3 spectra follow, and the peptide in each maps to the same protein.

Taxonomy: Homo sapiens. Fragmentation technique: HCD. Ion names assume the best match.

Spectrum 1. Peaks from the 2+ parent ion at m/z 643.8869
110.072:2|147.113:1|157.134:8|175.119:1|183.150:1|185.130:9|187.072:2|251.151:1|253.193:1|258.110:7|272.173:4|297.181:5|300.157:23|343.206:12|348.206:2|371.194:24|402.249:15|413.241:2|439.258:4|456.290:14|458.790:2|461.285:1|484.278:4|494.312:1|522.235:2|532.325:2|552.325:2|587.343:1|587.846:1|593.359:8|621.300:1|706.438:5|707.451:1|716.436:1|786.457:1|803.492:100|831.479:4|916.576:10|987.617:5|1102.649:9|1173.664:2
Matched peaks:
- H immonium, 110.072
- a2, 157.134
- y1, 175.119
- b2, 185.130
- AD internal, 187.072
- LH internal, 251.151
- ADA internal, 258.110
- y2, 272.173
- b3, 300.157
- y3, 343.206
- PLH internal, 348.206
- b4, 371.194
- y7²⁺, 402.249
- y4, 456.290
- y8²⁺, 458.790
- LPLH internal, 461.285
- b5, 484.278
- y9²⁺, 494.312
- PLHIA internal, 532.325
- y11²⁺, 587.343
- y11²⁺ isotope, 587.846
- y5, 593.359
- y6, 706.438
- y7-NH3, 786.457
- y7, 803.492
- b8, 831.479
- y8, 916.576
- y9, 987.617
- y10, 1102.649
- y11, 1173.664
Match: LADALPLHIAPR
Match confidence: 99%

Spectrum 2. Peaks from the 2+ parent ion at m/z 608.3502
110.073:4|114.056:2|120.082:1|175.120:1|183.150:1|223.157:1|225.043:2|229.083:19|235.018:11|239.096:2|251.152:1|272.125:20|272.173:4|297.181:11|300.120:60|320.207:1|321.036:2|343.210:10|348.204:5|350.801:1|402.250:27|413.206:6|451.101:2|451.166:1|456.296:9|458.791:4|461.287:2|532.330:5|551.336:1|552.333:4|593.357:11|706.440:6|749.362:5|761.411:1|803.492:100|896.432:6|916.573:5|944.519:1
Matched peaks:
- H immonium, 110.073
- b1, 114.056
- y1, 175.120
- LH-CO internal, 223.157
- b2, 229.083
- LH internal, 251.152
- a3, 272.125
- y2, 272.173
- y5²⁺, 297.181
- b3, 300.120
- y3, 343.210
- PLH internal, 348.204
- y7²⁺, 402.250
- b4, 413.206
- y4, 456.296
- y8²⁺, 458.791
- LPLH internal, 461.287
- PLHIA internal, 532.330
- y5, 593.357
- y6, 706.440
- y7, 803.492
- y8, 916.573
- b9, 944.519
Match: (ac)-ADALPLHIAPR
Match confidence: 99%

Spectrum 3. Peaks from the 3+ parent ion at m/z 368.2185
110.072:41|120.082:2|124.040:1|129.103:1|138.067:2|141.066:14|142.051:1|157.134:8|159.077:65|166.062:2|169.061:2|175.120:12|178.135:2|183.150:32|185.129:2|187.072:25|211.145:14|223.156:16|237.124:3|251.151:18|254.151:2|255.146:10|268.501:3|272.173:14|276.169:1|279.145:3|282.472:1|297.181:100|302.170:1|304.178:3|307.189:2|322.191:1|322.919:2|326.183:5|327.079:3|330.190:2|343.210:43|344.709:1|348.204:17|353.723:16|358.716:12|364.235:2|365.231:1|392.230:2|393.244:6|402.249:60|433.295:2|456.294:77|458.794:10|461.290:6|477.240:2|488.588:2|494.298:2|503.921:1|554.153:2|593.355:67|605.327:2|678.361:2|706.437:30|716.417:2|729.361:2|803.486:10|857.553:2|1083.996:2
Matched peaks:
- H immonium, 110.072
- AL-CO internal, 157.134
- a2, 159.077
- b2-H2O, 169.061
- y1, 175.120
- LP-CO internal, 183.150
- AL internal, 185.129
- b2, 187.072
- LP internal, 211.145
- LH-CO internal, 223.156
- LH internal, 251.151
- y2-NH3, 255.146
- y7³⁺, 268.501
- y2, 272.173
- y5²⁺, 297.181
- HIA internal, 322.191
- y3-NH3, 326.183
- y3, 343.210
- PLH internal, 348.204
- y6²⁺, 353.723
- LHI internal, 364.235
- y7²⁺, 402.249
- y4, 456.294
- y8²⁺, 458.794
- LPLH internal, 461.290
- y5, 593.355
- y6, 706.437
- y7, 803.486
Match: DALPLHIAPR
Match confidence: 99%

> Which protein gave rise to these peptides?
E3 ubiquitin-protein ligase ZNRF1 (ZNRF1, Q8ND25).

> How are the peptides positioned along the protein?
LADALPLHIAPR (124-135), ADALPLHIAPR (125-135), DALPLHIAPR (126-135).

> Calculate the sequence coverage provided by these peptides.
In residues: 12 of 227, or 5%.